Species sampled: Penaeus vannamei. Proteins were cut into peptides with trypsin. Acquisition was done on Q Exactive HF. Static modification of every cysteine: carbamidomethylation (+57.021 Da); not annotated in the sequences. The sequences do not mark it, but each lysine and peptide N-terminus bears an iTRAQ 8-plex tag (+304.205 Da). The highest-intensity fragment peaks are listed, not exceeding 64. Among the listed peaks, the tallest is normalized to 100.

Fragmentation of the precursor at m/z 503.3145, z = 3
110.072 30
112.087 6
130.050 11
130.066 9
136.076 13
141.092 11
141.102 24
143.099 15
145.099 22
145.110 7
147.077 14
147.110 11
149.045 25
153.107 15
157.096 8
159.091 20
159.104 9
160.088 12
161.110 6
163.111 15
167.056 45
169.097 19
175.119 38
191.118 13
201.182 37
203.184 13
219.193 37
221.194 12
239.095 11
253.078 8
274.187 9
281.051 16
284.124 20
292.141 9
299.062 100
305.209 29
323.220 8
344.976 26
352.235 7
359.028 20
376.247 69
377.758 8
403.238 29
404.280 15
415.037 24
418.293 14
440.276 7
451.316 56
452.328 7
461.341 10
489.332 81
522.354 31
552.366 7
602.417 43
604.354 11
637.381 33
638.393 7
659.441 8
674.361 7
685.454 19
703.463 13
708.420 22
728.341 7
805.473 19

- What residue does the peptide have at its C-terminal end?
  K, lysine.

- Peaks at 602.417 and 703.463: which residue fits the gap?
  Observed difference: 101.046. Matching residue: threonine (T). Residue mass: 101.048.

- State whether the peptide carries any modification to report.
  Nope.

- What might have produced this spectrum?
  ALLTPADAK (confidence 0.99)

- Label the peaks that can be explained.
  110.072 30 n/a
112.087 6 n/a
130.050 11 n/a
130.066 9 n/a
136.076 13 n/a
141.092 11 n/a
141.102 24 n/a
143.099 15 n/a
145.099 22 n/a
145.110 7 n/a
147.077 14 n/a
147.110 11 n/a
149.045 25 n/a
153.107 15 n/a
157.096 8 n/a
159.091 20 n/a
159.104 9 n/a
160.088 12 n/a
161.110 6 n/a
163.111 15 n/a
167.056 45 n/a
169.097 19 n/a
175.119 38 n/a
191.118 13 n/a
201.182 37 n/a
203.184 13 n/a
219.193 37 n/a
221.194 12 n/a
239.095 11 n/a
253.078 8 n/a
274.187 9 n/a
281.051 16 n/a
284.124 20 internal PAD
292.141 9 n/a
299.062 100 n/a
305.209 29 cleaved tag
323.220 8 n/a
344.976 26 n/a
352.235 7 n/a
359.028 20 n/a
376.247 69 b1
377.758 8 n/a
403.238 29 y5(2+)
404.280 15 n/a
415.037 24 n/a
418.293 14 n/a
440.276 7 n/a
451.316 56 y1
452.328 7 n/a
461.341 10 a2
489.332 81 b2
522.354 31 y2
552.366 7 n/a
602.417 43 b3
604.354 11 n/a
637.381 33 y3
638.393 7 n/a
659.441 8 n/a
674.361 7 n/a
685.454 19 b4-18
703.463 13 b4
708.420 22 y4
728.341 7 n/a
805.473 19 y5

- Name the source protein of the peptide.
  RNA-editing deaminase 1 (C7M84_015249, A0A423SR77), residues 310 to 318.

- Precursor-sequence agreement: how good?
  The calculated m/z is 503.3150, so the error is -0.9 ppm.